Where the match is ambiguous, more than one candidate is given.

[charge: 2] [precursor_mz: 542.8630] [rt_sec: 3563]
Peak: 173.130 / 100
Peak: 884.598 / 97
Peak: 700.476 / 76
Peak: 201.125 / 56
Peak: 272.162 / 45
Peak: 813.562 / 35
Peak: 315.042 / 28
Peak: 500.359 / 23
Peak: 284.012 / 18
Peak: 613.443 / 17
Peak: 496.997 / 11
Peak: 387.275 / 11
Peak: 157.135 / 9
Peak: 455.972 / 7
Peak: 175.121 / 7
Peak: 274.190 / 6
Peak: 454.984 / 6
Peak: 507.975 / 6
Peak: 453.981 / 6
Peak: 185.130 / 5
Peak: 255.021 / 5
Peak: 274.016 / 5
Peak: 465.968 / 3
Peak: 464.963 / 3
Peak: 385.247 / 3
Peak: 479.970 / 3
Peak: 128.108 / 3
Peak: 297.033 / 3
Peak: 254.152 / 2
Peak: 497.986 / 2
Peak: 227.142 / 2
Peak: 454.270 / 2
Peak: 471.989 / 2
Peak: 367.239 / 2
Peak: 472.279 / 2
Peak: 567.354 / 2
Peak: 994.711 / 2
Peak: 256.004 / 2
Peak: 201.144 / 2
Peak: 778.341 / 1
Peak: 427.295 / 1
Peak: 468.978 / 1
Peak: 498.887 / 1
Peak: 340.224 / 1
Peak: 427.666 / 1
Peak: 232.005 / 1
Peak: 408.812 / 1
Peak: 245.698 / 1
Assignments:
ion	m/z
internal IA-CO	157.135
a2	173.130
y1	175.121
internal IA	185.130
b2	201.125
b3-H2O	254.152
b3	272.162
y2	274.190
b4-H2O	367.239
b4	385.247
y3	387.275
internal LSII	427.295
b5-H2O	454.270
b5	472.279
y4	500.359
b6-H2O	567.354
y5	613.443
y6	700.476
y7	813.562
y8	884.598
Top candidate: SIALSIILVR
Est. probability: 99%
Theoretical neutral mass: 1083.7016 Da
Cleavages seen: 8 of 9
Source protein: Sodium/hydrogen exchanger 9B2 (SLC9B2, Q86UD5)
Position in protein: 178-187
Species: Homo sapiens
Neutral mass: 1083.711 Da

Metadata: Sample from Homo sapiens. The enzyme used for digestion was trypsin. The experiment used HCD for fragmentation.